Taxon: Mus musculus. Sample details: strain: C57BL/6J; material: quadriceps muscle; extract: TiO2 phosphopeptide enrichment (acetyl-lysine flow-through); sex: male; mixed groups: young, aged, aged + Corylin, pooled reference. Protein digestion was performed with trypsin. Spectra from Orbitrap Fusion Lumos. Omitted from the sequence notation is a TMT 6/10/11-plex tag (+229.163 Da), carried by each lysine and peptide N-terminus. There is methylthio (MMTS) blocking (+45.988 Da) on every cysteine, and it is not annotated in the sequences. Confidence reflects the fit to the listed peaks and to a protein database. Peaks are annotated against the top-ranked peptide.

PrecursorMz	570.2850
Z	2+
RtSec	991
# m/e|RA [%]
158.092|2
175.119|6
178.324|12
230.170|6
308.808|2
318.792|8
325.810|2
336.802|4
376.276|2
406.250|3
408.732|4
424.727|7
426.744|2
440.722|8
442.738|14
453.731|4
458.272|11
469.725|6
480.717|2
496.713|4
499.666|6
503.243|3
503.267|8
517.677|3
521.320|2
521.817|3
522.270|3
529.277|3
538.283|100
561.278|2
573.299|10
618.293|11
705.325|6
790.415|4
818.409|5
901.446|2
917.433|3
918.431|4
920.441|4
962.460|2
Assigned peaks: 158.092 is y1-NH3, 175.119 is y1, 230.170 is tag ion, 458.272 is y4-CH4SO, 503.267 is b3, 522.270 is y4, 538.283 is prec-CH4SO 2+, 561.278 is prec-H2O 2+, 573.299 is y5-CH4SO, 618.293 is b4, 705.325 is b5, 790.415 is a6, 818.409 is b6, 901.446 is b7-CH4SO
Peptide call: GTN[+0.9840]DSLM[+15.9949]R
Reliability: moderate
Other contenders: none in contention
Observed mass: 1138.555 Da